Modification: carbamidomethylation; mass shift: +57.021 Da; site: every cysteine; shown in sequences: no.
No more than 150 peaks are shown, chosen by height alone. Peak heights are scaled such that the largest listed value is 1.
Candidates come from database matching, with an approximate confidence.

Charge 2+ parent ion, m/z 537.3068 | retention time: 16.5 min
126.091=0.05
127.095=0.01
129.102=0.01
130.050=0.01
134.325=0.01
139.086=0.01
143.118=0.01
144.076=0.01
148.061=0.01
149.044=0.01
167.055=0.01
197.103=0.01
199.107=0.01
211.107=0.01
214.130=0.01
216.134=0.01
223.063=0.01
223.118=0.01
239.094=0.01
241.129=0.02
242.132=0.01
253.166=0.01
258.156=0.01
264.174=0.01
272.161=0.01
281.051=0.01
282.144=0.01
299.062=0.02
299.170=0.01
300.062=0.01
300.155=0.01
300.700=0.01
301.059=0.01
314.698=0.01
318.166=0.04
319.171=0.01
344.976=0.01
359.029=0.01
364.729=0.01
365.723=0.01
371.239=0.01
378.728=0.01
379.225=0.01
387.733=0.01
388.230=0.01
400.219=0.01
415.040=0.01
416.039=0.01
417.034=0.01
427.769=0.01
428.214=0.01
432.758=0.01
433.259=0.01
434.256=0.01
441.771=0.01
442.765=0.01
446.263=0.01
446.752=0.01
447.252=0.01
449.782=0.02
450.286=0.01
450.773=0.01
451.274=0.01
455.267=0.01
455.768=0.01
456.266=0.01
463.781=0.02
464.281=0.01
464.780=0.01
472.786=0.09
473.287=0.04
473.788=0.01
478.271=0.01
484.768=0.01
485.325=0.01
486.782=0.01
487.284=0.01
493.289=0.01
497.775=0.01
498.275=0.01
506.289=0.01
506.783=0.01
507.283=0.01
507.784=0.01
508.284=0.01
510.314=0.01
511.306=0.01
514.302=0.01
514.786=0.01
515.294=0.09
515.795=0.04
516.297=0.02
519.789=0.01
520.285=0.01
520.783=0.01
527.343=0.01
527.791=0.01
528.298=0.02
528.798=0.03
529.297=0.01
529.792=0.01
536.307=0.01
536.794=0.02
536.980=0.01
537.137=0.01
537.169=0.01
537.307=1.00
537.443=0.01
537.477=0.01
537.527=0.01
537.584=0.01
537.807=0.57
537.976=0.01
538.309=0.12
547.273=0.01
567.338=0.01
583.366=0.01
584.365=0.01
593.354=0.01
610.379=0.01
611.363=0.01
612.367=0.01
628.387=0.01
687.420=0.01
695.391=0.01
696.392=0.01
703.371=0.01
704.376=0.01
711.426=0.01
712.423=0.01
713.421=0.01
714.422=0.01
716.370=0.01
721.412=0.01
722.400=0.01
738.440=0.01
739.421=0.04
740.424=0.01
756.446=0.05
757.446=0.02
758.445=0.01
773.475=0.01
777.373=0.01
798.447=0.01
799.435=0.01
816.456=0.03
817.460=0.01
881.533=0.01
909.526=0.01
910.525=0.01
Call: RTEKSPSLR
Match confidence: toss-up
Alternative assignments: TREKSPSLR (long shot)
Neutral mass: 1072.599 Da
Peak annotations (first sequence):
241.129  b2-NH3
242.132  b2-NH3 iso1
258.156  b2
400.219  y7-NH3++
455.267  y4-NH3
456.266  y4-NH3 iso1
498.275  b4-NH3
515.294  b4
516.297  b4 iso1
528.298  prec-H2O++
528.798  prec-NH3++
529.297  prec-NH3++ iso1
537.307  prec++
687.420  y6
798.447  y7-H2O
799.435  y7-NH3
816.456  y7
817.460  y7 iso1

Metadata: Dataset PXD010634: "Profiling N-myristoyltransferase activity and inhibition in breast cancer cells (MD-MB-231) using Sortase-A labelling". Species of origin: Homo sapiens. Experimental condition: strain: MDA-MB-231; material: cell lysate; treatment: IMP-1088 (NMT inhibitor); dose: 100 nM; time: 24 h; medium: low-glucose DMEM with 10% FBS; extract: SrtA labelling with Biotin-ALPET-Haa, biotin peptide enrichment. The peptides come from proteins digested with trypsin. Peptides were fragmented with HCD and the spectra were recorded on Q Exactive.